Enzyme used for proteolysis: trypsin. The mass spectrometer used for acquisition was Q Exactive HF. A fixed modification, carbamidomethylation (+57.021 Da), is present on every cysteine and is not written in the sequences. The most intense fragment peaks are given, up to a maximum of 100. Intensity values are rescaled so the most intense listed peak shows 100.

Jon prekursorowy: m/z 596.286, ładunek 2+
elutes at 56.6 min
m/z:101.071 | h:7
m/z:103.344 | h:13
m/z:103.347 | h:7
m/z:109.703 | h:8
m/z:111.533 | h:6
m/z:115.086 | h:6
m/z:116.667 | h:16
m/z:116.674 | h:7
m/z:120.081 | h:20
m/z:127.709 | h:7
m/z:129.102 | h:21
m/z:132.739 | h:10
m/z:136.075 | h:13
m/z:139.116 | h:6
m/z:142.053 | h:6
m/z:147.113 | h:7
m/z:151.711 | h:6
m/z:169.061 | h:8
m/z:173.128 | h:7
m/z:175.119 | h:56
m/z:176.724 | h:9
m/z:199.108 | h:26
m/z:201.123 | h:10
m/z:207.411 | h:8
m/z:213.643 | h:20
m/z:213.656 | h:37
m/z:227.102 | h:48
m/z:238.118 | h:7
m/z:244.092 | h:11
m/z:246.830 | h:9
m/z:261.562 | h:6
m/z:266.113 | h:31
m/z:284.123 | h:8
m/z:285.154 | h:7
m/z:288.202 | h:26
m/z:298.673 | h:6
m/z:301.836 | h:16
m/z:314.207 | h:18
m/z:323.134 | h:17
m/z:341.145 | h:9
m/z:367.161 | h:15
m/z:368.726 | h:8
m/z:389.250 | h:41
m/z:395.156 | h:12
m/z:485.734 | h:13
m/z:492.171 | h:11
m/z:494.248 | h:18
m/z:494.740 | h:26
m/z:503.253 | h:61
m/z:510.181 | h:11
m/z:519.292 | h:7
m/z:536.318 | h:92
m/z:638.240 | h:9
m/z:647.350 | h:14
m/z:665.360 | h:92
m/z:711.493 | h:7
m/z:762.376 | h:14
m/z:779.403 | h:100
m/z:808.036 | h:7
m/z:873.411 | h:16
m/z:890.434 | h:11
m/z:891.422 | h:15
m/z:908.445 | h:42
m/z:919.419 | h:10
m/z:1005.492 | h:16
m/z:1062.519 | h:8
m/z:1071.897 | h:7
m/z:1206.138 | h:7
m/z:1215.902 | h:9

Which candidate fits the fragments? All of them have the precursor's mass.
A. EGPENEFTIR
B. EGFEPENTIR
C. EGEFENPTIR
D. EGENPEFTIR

A

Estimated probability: 99%
Peaks accounted for:
mz,ion
175.119,y1
288.202,y2
389.250,y3
536.318,y4
665.360,y5
779.403,y6
908.445,y7
1005.492,y8
503.253,y8^2
1062.519,y9
284.123,b3
519.292,y4-17
647.350,y5-18
762.376,y6-17
890.434,y7-18
891.422,y7-17
494.248,y8-18^2
494.740,y8-17^2
169.061,b2-18
266.113,b3-18
395.156,b4-18
510.181,b5-17
638.240,b6-18
199.108,int. PE-28
227.102,int. PE
244.092,int. EN
323.134,int. PEN-18
341.145,int. PEN
120.081,imm(F)